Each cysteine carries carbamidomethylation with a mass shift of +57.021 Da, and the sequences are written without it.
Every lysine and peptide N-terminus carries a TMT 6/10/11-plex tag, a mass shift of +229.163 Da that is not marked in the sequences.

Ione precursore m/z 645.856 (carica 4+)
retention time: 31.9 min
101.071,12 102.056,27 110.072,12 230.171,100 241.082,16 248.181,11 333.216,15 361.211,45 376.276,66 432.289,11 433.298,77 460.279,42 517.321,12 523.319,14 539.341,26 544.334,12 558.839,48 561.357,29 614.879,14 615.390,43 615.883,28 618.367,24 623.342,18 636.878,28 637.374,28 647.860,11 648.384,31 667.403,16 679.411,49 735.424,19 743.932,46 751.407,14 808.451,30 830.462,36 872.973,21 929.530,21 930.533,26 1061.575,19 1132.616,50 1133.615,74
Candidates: {"KETVEAIQEEETSSQGK": "firm, 99%"}
Modified residues: only the fixed ones
Calculated mass: 2579.3899 Da
Matched intensity: 48%
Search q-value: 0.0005
Organism: Rattus norvegicus
Order not shown by the fragments: K1-E5, I7-Q8
Labelled peaks:
101.071 → imm. Q
102.056 → imm. E
230.171 → cleaved tag
376.276 → y1
433.298 → y2
523.319 → b5^2
544.334 → y3-NH3
558.839 → b6^2
561.357 → y3
648.384 → y4
679.411 → b8^2
735.424 → y5
743.932 → b9^2
808.451 → b10^2
872.973 → b11^2

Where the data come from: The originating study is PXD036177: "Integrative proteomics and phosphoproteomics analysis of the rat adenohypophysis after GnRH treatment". Organism: Rattus norvegicus. Sample conditions: material: adenohypophysis; multiplexed conditions: negative control and GnRH (gonadorelin) treated. Cleavage enzyme: trypsin. MS2 spectra: HCD, acquired on Q Exactive HF.